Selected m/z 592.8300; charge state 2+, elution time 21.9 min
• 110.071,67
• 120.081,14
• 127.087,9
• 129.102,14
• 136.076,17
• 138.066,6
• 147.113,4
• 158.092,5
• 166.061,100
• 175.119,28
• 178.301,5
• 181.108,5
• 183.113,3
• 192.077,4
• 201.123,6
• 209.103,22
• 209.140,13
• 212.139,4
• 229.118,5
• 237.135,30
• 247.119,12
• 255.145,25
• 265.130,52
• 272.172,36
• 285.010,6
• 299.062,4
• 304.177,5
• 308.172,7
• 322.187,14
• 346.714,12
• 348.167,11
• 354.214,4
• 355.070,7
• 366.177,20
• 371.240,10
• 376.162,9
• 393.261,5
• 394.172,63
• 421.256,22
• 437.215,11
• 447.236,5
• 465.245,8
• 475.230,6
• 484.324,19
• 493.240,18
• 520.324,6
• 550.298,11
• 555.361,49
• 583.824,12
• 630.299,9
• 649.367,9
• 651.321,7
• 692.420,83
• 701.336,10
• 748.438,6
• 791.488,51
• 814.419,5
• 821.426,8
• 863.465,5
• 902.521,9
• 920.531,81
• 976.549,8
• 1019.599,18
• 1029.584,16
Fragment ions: 175.119 (y(1) +R), 272.172 (y(2) +P), 371.240 (y(3) +V), 484.324 (y(4) +L), 555.361 (y(5) +A), 692.420 (y(6) +H), 346.714 (y(6)^2+), 791.488 (y(7) +V), 920.531 (y(8) +E), 1019.599 (y(9) +V), 166.061 (b(1) +[Formyl]-H), 265.130 (b(2) +V), 394.172 (b(3) +E), 493.240 (b(4) +V), 630.299 (b(5) +H), 701.336 (b(6) +A), 814.419 (b(7) +L), 158.092 (y(1)-NH3), 255.145 (y(2)-NH3), 354.214 (y(3)-NH3), 902.521 (y(8)-H2O), 247.119 (b(2)-H2O), 376.162 (b(3)-H2O), 475.230 (b(4)-H2O), 138.066 (a(1)), 237.135 (a(2)), 366.177 (a(3)), 465.245 (a(4)), 583.824 (precursor-H2O^2+), 181.108 (int(HA-CO)), 201.123 (int(VE-CO)), 209.103 (int(HA)), 229.118 (int(VE)), 308.172 (int(VHA)), 322.187 (int(HAL)), 421.256 (int(VHAL)), 437.215 (int(EVHA)), 110.071 (Imm-H)
What it could be:
- [Formyl]-HVEVHALVPR (high, 90%)
Modifications: formylation on the N-terminus | Mass error: -0.6 ppm | Backbone bonds with an ion: 9 of 9 | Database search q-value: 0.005

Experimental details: Biological source: Scylla paramamosain. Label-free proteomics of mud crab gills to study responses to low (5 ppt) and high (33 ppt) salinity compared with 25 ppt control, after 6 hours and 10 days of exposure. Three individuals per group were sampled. Enzyme: trypsin. Instrument used: Orbitrap Fusion Lumos. Fragmentation used: HCD.